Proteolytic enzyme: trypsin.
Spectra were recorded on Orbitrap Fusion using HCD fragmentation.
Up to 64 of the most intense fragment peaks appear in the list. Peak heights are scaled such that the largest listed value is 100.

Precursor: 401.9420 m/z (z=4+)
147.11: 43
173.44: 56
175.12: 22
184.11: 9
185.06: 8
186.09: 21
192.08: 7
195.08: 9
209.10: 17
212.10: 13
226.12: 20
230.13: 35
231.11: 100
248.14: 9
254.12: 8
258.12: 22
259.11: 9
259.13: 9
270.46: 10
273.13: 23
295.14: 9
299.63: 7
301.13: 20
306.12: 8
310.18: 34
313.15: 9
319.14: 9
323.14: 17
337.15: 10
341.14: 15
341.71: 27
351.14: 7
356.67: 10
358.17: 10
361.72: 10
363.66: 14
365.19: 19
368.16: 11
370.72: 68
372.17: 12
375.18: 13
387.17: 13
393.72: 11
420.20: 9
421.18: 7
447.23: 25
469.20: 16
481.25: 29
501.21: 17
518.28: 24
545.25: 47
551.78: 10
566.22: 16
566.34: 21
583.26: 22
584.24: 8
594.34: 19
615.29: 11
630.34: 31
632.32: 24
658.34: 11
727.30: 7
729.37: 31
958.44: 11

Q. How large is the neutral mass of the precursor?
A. Result 1603.739 Da; calc: (m/z − 1.00728) × 4.

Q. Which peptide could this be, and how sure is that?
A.
* QFENKDNPNAHYK (99%)

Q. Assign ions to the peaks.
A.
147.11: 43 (y1)
173.44: 56 (unknown)
175.12: 22 (unknown)
184.11: 9 (unknown)
185.06: 8 (unknown)
186.09: 21 (unknown)
192.08: 7 (unknown)
195.08: 9 (unknown)
209.10: 17 (unknown)
212.10: 13 (unknown)
226.12: 20 (unknown)
230.13: 35 (unknown)
231.11: 100 (unknown)
248.14: 9 (a2)
254.12: 8 (unknown)
258.12: 22 (b2-H2O)
259.11: 9 (b2-NH3)
259.13: 9 (unknown)
270.46: 10 (unknown)
273.13: 23 (unknown)
295.14: 9 (unknown)
299.63: 7 (unknown)
301.13: 20 (unknown)
306.12: 8 (unknown)
310.18: 34 (y2)
313.15: 9 (unknown)
319.14: 9 (unknown)
323.14: 17 (unknown)
337.15: 10 (unknown)
341.14: 15 (unknown)
341.71: 27 (unknown)
351.14: 7 (unknown)
356.67: 10 (y6-NH3^2)
358.17: 10 (internal NKD)
361.72: 10 (unknown)
363.66: 14 (unknown)
365.19: 19 (y6^2)
368.16: 11 (unknown)
370.72: 68 (unknown)
372.17: 12 (internal AHY)
375.18: 13 (unknown)
387.17: 13 (b3-H2O)
393.72: 11 (unknown)
420.20: 9 (internal PNAH)
421.18: 7 (unknown)
447.23: 25 (y3)
469.20: 16 (unknown)
481.25: 29 (unknown)
501.21: 17 (b4-H2O)
518.28: 24 (y4)
545.25: 47 (unknown)
551.78: 10 (unknown)
566.22: 16 (unknown)
566.34: 21 (unknown)
583.26: 22 (unknown)
584.24: 8 (unknown)
594.34: 19 (unknown)
615.29: 11 (y5-NH3)
630.34: 31 (unknown)
632.32: 24 (y5)
658.34: 11 (unknown)
727.30: 7 (unknown)
729.37: 31 (y6)
958.44: 11 (y8)

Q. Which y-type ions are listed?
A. y1, y2, y3, y4, y5, y6 and y8.

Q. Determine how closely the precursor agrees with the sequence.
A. By calculation the m/z is 401.9418, which means an error of +0.6 ppm.

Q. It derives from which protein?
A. Cysteine synthase (cysK, Q186F0), residues 144 to 156.